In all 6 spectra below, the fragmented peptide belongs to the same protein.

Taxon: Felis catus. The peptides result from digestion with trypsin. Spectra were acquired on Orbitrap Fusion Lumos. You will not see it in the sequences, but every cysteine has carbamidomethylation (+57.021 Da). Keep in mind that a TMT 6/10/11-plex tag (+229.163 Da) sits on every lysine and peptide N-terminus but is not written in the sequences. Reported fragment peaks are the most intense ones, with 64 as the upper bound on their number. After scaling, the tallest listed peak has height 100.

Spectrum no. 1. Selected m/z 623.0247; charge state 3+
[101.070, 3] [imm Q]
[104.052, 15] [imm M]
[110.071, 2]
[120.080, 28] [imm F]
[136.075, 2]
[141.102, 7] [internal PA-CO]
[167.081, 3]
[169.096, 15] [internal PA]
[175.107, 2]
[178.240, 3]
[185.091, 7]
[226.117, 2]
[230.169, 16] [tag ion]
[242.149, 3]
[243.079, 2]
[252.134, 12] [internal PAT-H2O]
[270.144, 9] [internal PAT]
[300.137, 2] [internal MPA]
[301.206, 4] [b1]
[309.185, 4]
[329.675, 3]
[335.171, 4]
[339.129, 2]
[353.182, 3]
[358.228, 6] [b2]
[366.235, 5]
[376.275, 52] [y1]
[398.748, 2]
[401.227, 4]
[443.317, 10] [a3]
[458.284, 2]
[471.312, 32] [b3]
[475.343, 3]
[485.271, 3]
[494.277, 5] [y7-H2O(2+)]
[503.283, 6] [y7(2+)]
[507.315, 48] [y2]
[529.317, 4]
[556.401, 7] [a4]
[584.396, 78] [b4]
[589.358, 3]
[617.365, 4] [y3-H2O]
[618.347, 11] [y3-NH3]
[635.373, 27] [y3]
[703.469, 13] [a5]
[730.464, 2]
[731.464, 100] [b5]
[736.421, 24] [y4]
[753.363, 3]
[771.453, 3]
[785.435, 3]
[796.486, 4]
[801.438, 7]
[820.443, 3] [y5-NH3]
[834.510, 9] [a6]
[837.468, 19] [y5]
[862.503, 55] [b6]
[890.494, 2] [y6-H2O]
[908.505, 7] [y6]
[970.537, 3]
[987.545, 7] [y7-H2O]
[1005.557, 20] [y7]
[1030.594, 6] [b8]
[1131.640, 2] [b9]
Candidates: {"AGIIFMPATTQMK": "99%"}

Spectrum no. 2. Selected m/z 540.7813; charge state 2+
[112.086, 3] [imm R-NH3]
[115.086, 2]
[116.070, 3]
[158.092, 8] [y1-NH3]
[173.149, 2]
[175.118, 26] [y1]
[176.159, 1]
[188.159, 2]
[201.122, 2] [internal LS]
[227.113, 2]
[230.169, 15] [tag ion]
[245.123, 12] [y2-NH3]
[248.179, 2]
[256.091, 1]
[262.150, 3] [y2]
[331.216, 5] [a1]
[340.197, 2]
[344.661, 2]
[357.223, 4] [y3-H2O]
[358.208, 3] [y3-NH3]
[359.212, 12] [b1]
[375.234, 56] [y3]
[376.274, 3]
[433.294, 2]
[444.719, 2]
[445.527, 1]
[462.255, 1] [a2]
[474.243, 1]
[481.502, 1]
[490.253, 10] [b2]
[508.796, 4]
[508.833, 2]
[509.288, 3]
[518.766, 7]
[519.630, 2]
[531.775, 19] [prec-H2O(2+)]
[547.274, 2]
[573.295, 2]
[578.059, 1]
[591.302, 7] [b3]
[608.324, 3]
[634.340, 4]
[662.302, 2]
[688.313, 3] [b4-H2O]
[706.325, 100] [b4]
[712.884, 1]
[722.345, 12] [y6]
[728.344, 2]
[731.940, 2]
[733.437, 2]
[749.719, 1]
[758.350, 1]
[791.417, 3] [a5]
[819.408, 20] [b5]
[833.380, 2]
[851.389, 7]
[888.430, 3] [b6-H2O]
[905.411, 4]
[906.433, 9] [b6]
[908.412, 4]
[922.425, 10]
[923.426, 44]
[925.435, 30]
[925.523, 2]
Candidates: {"EMTDLSR": "99%"}

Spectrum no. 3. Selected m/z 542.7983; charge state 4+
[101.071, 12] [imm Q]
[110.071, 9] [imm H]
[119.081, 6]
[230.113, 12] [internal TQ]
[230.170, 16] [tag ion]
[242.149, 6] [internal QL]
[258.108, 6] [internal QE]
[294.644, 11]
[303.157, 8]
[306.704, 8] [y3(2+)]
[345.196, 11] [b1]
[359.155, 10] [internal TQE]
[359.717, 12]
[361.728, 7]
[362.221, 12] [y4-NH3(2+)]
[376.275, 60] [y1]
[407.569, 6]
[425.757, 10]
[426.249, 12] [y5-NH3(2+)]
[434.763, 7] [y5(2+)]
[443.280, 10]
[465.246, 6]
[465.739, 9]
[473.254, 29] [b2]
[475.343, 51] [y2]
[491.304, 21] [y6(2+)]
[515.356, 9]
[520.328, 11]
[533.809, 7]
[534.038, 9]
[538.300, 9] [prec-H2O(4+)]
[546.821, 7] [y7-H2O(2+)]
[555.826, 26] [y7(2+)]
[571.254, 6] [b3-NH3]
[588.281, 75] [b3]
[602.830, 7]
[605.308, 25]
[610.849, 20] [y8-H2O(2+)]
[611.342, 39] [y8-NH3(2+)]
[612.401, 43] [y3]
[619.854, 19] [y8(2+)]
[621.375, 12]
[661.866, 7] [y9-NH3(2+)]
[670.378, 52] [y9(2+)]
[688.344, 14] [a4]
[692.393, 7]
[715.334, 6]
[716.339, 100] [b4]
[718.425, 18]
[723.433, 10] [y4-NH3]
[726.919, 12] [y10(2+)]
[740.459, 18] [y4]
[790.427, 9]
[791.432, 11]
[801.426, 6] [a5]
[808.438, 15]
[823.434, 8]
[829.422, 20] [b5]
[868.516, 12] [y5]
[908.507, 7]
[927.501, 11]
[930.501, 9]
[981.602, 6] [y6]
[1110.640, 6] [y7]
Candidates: {"DQDQLTQELQQHVK": "99%"}

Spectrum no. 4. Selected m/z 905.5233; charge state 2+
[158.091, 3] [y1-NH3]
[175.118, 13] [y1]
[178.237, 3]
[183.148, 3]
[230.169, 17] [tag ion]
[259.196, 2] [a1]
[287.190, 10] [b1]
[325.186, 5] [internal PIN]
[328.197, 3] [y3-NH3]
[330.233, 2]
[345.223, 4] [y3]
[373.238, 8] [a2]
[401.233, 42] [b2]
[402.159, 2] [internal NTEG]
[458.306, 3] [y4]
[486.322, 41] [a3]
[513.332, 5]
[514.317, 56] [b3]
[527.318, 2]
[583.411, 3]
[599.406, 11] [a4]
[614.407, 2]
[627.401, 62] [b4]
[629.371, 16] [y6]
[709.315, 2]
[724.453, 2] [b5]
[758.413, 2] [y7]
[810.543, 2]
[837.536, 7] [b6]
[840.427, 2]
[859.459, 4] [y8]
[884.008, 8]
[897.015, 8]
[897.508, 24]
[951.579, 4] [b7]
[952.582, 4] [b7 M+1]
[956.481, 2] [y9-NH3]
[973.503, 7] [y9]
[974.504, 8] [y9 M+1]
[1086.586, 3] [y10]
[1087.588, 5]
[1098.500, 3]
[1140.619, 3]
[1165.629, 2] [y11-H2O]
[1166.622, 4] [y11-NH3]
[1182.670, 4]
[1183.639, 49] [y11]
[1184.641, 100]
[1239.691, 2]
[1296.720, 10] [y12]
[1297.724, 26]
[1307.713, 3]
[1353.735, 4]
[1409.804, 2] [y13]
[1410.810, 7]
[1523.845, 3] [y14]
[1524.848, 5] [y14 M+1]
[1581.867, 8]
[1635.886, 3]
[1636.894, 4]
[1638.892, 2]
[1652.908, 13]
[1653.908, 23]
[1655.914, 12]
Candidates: {"GNILPINTEGNIGIR": "99%"}

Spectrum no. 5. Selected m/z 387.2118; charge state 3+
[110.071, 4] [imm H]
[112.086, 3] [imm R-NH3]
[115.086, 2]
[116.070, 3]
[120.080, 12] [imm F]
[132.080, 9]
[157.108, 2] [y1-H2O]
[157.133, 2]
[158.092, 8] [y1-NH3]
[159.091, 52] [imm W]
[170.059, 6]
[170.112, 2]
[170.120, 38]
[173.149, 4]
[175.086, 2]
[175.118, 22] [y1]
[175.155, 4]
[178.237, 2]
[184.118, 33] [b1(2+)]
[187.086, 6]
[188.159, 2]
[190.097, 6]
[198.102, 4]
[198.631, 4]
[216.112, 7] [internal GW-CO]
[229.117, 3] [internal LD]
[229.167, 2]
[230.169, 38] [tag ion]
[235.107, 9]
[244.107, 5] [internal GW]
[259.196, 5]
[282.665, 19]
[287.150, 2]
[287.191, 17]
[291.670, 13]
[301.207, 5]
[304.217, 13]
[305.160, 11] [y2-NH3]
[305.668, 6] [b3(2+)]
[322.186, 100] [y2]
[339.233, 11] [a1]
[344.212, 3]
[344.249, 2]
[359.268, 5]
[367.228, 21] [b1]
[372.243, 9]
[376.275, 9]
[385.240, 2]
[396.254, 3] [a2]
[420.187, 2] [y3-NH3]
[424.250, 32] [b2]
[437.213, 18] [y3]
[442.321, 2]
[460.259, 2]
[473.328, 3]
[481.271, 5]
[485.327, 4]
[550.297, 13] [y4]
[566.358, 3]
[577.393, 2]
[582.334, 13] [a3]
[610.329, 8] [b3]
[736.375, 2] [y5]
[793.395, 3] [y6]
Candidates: {"HGWLDFR": "99%"}

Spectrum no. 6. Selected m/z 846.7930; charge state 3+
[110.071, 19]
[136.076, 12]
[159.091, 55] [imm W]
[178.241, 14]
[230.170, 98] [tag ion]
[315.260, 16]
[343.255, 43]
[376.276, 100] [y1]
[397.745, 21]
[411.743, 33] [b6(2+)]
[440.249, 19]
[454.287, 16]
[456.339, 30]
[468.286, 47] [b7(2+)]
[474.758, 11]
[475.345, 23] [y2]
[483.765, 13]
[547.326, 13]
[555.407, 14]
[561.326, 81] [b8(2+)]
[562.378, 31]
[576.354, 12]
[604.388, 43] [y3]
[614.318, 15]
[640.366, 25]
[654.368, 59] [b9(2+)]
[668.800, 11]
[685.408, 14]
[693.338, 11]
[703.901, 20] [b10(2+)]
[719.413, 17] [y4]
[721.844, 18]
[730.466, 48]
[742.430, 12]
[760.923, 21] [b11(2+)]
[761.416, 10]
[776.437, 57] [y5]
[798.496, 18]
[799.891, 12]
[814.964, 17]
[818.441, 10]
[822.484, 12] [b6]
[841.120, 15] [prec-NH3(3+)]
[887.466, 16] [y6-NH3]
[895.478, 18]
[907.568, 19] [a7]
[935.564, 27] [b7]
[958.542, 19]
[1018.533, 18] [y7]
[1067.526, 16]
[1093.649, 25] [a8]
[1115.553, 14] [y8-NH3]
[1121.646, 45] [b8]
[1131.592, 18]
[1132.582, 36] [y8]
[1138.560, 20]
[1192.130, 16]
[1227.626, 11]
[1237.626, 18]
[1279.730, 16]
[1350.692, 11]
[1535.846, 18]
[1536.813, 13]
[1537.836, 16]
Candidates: {"RGPNPALWWVNNQGDEVK": "99%"}

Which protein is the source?
medium-chain acyl-CoA ligase (ACSM1, A0ABI7Z394).

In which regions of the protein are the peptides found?
RGPNPALWWVNNQGDEVK (68-85), EMTDLSR (90-96), AGIIFMPATTQMK (134-146), HGWLDFR (194-200), GNILPINTEGNIGIR (405-419), DQDQLTQELQQHVK (525-538).

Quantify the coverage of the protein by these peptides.
Coverage: 74 of 577 residues, 13%.